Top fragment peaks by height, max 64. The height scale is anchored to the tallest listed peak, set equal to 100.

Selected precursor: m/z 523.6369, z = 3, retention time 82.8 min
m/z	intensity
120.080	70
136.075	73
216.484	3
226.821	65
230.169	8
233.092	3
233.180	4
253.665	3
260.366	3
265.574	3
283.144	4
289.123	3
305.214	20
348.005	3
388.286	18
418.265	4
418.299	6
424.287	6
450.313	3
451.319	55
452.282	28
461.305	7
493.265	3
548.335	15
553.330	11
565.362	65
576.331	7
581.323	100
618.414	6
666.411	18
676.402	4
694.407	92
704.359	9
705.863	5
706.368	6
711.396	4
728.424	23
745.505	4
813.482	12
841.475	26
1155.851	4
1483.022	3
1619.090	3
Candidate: [+304.2071]-FELFYNK[+304.2071]
Confidence in the match: very strong
Calculated monoisotopic mass: 1567.8896 Da | Precursor mass error: -0.4 ppm | Intensity explained: 76% | Bonds covered: 6 of 6 | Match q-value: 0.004 | Neutral mass: 1567.889 Da | Residues whose order the peaks leave open: none
Fragment assignments:
451.319: y1
565.362: y2
728.424: y3
452.282: b1
581.323: b2
694.407: b3
841.475: b4
548.335: y2-NH3
711.396: y3-NH3
676.402: b3-H2O
424.287: a1
553.330: a2
666.411: a3
813.482: a4
120.080: F immonium
136.075: Y immonium
305.214: intact tag

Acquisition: For digestion, trypsin was used. The data come from Orbitrap Fusion Lumos.